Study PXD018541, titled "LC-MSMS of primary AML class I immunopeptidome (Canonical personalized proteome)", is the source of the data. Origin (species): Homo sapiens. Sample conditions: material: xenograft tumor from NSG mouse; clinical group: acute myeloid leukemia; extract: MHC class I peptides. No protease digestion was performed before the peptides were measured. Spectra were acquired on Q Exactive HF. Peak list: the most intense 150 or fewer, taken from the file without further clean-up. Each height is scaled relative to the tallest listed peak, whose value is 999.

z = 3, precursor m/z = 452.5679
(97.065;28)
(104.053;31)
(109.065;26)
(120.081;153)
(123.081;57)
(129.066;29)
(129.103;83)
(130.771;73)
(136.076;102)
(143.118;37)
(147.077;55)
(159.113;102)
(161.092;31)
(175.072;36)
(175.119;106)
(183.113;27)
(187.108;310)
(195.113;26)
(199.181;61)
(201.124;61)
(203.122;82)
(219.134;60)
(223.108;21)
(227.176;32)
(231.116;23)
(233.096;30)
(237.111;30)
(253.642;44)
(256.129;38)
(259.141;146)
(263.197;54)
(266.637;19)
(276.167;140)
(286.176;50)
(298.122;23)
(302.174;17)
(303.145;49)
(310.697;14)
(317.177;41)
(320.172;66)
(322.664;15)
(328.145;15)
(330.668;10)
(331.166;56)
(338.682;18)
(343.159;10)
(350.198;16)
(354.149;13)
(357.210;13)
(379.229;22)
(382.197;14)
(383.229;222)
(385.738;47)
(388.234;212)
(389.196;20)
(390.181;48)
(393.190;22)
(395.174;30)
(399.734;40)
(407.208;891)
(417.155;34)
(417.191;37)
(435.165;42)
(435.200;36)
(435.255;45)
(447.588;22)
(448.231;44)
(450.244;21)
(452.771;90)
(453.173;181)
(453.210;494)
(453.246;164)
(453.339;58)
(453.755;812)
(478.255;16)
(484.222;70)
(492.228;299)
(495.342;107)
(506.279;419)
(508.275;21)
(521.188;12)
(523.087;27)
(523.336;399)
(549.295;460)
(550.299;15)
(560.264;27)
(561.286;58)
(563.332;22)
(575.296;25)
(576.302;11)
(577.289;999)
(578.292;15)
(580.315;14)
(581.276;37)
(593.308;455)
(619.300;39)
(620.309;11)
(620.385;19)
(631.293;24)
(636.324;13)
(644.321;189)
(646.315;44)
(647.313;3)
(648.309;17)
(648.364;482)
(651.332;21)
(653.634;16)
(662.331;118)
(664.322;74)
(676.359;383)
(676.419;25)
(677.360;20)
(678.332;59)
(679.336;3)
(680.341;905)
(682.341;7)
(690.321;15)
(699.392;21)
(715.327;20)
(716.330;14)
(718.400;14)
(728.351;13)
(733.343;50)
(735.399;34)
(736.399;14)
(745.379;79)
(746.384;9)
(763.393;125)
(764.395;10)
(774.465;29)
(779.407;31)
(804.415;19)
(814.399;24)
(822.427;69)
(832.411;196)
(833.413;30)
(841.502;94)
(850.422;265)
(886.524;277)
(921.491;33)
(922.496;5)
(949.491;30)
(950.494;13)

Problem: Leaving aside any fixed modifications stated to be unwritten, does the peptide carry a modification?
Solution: None.

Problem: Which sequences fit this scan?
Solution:
1. YRWAVSSVMTR (confident)

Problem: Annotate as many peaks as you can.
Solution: 175.119: y1+, 276.167: y2+, 407.208: y3+, 506.279: y4+, 253.642: y4++, 593.308: y5+, 680.341: y6+, 779.407: y7+, 320.172: b2+, 577.289: b4+, 676.359: b5+, 338.682: b5++, 763.393: b6+, 382.197: b6++, 850.422: b7+, 949.491: b8+, 259.141: y2-NH3+, 389.196: y3-H2O+, 390.181: y3-NH3+, 575.296: y5-H2O+, 662.331: y6-H2O+, 303.145: b2-NH3+, 560.264: b4-NH3+, 745.379: b6-H2O+, 832.411: b7-H2O+, 478.255: a3+, 549.295: a4+, 648.364: a5+, 735.399: a6+, 822.427: a7+, 921.491: a8+, 147.077: internal SS-CO, 159.113: internal VS-CO, 175.072: internal SS, 187.108: internal VS, 203.122: internal VM-CO, 231.116: internal VM, 233.096: internal MT, 104.053: immonium M, 136.076: immonium Y, 550.299: a4+ iso1, 576.302: y5-H2O+ iso1, 578.292: b4+ iso1, 677.360: b5+ iso1, 736.399: a6+ iso1, 746.384: b6-H2O+ iso1, 764.395: b6+ iso1, 833.413: b7-H2O+ iso1, 922.496: a8+ iso1, 950.494: b8+ iso1

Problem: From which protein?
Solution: Actin-histidine N-methyltransferase (SETD3, Q86TU7), residues 244 to 254.

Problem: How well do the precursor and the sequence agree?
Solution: That is an error of +0.2 ppm, since the calculated m/z is 452.5678.

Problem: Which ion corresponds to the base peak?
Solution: m/z 577.289 = b4+; the first 4 residues (YRWA), charge 1+.

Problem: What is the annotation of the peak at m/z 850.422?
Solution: Peak at m/z 850.422, assigned b7+: the first 7 residues (YRWAVSS), charge 1+.